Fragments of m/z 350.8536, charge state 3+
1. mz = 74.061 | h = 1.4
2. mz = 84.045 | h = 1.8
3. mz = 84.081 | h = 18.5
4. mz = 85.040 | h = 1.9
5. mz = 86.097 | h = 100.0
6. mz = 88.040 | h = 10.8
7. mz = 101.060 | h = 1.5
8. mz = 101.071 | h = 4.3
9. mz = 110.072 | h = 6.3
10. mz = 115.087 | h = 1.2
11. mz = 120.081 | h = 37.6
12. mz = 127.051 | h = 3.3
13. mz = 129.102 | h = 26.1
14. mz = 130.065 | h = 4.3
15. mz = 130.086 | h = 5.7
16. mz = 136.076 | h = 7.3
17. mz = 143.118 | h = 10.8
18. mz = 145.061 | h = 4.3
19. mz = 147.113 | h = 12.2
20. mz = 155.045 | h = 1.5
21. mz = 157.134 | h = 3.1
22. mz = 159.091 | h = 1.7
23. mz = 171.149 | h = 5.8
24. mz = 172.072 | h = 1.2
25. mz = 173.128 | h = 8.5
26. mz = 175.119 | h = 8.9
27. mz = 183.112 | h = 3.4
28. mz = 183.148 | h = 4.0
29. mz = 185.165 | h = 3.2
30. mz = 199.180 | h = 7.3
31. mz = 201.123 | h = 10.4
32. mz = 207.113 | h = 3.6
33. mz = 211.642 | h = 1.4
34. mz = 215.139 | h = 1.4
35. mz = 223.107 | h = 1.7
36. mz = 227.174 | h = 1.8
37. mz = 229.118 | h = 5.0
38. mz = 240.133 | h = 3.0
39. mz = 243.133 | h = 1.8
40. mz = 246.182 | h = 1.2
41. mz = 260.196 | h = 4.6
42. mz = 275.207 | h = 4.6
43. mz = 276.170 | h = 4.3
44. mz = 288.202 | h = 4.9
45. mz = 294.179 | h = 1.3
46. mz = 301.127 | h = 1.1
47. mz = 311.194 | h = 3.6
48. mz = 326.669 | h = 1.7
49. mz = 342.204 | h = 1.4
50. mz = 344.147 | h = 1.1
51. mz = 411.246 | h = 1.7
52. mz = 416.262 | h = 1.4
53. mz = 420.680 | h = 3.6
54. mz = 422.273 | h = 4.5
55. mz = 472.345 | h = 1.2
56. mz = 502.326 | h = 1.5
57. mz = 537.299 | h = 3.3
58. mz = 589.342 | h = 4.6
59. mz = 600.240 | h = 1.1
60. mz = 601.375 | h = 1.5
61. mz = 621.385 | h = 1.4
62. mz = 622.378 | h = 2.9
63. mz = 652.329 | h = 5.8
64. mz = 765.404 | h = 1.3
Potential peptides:
1. DGILDDFKK - very strong
Mods: none | Chemical formula: C47H75N11O16 | Monoisotopic mass: 1049.5393 Da | Error: -0.3 ppm | Explained intensity: 67% | Cleavages seen: 6 of 8 | Observed mass: 1049.539 Da
Explained peaks:
1. mz = 74.061 | h = 1.4 | assignment = y(1)++
2. mz = 84.045 | h = 1.8 | assignment = ?
3. mz = 84.081 | h = 18.5 | assignment = imm(K-NH3)
4. mz = 85.040 | h = 1.9 | assignment = ?
5. mz = 86.097 | h = 100.0 | assignment = imm(L/I)
6. mz = 88.040 | h = 10.8 | assignment = a(1)+
7. mz = 101.060 | h = 1.5 | assignment = ?
8. mz = 101.071 | h = 4.3 | assignment = ?
9. mz = 110.072 | h = 6.3 | assignment = ?
10. mz = 115.087 | h = 1.2 | assignment = ?
11. mz = 120.081 | h = 37.6 | assignment = imm(F)
12. mz = 127.051 | h = 3.3 | assignment = ?
13. mz = 129.102 | h = 26.1 | assignment = y(1)-H2O+
14. mz = 130.065 | h = 4.3 | assignment = ?
15. mz = 130.086 | h = 5.7 | assignment = y(1)-NH3+
16. mz = 136.076 | h = 7.3 | assignment = ?
17. mz = 143.118 | h = 10.8 | assignment = ?
18. mz = 145.061 | h = 4.3 | assignment = a(2)+
19. mz = 147.113 | h = 12.2 | assignment = y(1)+
20. mz = 155.045 | h = 1.5 | assignment = b(2)-H2O+
21. mz = 157.134 | h = 3.1 | assignment = ?
22. mz = 159.091 | h = 1.7 | assignment = ?
23. mz = 171.149 | h = 5.8 | assignment = ?
24. mz = 172.072 | h = 1.2 | assignment = ?
25. mz = 173.128 | h = 8.5 | assignment = ?
26. mz = 175.119 | h = 8.9 | assignment = ?
27. mz = 183.112 | h = 3.4 | assignment = ?
28. mz = 183.148 | h = 4.0 | assignment = ?
29. mz = 185.165 | h = 3.2 | assignment = ?
30. mz = 199.180 | h = 7.3 | assignment = internal IL-CO
31. mz = 201.123 | h = 10.4 | assignment = internal LD-CO
32. mz = 207.113 | h = 3.6 | assignment = ?
33. mz = 211.642 | h = 1.4 | assignment = y(3)++
34. mz = 215.139 | h = 1.4 | assignment = ?
35. mz = 223.107 | h = 1.7 | assignment = ?
36. mz = 227.174 | h = 1.8 | assignment = internal IL
37. mz = 229.118 | h = 5.0 | assignment = internal LD
38. mz = 240.133 | h = 3.0 | assignment = ?
39. mz = 243.133 | h = 1.8 | assignment = ?
40. mz = 246.182 | h = 1.2 | assignment = ?
41. mz = 260.196 | h = 4.6 | assignment = ?
42. mz = 275.207 | h = 4.6 | assignment = y(2)+
43. mz = 276.170 | h = 4.3 | assignment = internal FK
44. mz = 288.202 | h = 4.9 | assignment = ?
45. mz = 294.179 | h = 1.3 | assignment = ?
46. mz = 301.127 | h = 1.1 | assignment = ?
47. mz = 311.194 | h = 3.6 | assignment = ?
48. mz = 326.669 | h = 1.7 | assignment = y(5)++
49. mz = 342.204 | h = 1.4 | assignment = internal ILD
50. mz = 344.147 | h = 1.1 | assignment = internal LDD
51. mz = 411.246 | h = 1.7 | assignment = ?
52. mz = 416.262 | h = 1.4 | assignment = ?
53. mz = 420.680 | h = 3.6 | assignment = ?
54. mz = 422.273 | h = 4.5 | assignment = y(3)+
55. mz = 472.345 | h = 1.2 | assignment = ?
56. mz = 502.326 | h = 1.5 | assignment = ?
57. mz = 537.299 | h = 3.3 | assignment = y(4)+
58. mz = 589.342 | h = 4.6 | assignment = ?
59. mz = 600.240 | h = 1.1 | assignment = ?
60. mz = 601.375 | h = 1.5 | assignment = ?
61. mz = 621.385 | h = 1.4 | assignment = ?
62. mz = 622.378 | h = 2.9 | assignment = ?
63. mz = 652.329 | h = 5.8 | assignment = y(5)+
64. mz = 765.404 | h = 1.3 | assignment = y(6)+

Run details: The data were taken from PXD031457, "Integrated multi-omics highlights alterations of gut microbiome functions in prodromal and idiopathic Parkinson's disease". Sample conditions: organism: human gut metagenome; material: feces. Enzymatic digestion was performed using trypsin. Instrument = Q Exactive HF.